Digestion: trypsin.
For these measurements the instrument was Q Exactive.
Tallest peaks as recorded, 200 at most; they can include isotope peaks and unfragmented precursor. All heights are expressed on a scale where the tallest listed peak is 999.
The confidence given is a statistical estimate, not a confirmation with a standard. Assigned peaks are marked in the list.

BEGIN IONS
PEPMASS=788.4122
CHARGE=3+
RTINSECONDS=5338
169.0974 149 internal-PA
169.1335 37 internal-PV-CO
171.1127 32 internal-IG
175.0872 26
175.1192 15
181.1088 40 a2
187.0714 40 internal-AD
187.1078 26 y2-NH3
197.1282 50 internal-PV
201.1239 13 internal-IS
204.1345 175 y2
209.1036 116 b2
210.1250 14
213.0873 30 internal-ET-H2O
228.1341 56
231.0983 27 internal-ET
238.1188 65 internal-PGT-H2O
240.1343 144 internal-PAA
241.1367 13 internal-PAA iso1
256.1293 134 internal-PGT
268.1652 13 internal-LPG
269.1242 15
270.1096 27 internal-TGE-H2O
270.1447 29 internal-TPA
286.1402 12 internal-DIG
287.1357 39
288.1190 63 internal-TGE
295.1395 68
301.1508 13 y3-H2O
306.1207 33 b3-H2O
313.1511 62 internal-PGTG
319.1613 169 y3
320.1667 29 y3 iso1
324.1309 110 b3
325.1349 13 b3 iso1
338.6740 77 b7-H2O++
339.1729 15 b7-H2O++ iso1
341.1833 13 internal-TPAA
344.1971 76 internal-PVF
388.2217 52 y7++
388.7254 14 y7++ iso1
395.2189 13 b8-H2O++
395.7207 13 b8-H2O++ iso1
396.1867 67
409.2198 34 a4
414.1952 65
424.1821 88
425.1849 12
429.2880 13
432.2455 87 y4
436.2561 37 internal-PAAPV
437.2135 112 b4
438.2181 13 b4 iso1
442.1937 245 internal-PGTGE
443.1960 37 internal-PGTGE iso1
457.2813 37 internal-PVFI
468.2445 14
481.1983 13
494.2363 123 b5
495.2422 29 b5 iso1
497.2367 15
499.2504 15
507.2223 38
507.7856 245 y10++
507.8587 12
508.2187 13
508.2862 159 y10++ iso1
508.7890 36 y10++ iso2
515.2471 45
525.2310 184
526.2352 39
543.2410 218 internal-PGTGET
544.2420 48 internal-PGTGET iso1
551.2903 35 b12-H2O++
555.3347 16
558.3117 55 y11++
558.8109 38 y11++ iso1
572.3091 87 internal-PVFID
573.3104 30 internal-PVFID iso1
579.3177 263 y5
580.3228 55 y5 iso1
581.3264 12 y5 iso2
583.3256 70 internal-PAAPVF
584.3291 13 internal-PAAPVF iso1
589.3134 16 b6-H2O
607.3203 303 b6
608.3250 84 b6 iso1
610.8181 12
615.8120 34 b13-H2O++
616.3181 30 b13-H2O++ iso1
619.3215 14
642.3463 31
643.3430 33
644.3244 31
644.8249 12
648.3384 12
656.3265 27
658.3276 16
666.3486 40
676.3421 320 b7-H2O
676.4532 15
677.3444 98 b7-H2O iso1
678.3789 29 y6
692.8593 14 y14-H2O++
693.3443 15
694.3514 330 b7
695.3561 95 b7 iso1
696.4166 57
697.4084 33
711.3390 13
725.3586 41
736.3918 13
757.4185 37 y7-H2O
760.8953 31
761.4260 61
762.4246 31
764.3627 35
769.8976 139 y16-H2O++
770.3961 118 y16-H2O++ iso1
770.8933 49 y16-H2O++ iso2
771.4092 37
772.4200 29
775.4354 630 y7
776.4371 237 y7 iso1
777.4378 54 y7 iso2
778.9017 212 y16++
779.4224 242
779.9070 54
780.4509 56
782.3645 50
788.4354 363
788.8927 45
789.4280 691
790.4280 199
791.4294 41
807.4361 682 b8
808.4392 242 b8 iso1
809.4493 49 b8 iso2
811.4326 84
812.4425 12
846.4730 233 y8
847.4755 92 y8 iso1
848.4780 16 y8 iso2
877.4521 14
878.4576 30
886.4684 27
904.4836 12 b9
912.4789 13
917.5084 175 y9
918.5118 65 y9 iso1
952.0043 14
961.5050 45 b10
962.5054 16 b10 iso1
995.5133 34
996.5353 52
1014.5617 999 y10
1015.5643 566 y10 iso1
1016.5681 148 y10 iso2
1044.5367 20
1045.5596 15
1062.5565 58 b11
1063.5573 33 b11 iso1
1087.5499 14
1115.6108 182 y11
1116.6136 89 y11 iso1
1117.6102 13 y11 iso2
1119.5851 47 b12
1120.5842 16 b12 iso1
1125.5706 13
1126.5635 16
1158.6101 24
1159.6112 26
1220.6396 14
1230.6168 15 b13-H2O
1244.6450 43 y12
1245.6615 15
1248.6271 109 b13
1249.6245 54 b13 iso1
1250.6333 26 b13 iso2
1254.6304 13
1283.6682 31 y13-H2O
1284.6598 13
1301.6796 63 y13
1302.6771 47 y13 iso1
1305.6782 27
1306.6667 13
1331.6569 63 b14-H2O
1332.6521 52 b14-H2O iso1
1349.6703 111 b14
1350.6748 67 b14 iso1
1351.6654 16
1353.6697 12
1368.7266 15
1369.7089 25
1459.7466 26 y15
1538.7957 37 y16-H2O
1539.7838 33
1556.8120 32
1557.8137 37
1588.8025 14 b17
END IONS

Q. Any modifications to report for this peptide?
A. No, none to report.

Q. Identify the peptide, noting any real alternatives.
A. HADIGISLPGTGETPAAPVFIDGK
ID confidence: 0.99
Next best: none close

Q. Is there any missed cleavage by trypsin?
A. None present.

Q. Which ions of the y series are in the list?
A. y2, y3, y4, y5, y6, y7, y8, y9, y10, y11, y12, y13, y15 and y16.

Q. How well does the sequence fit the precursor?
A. The expected m/z is 788.4129, making the error -0.9 ppm.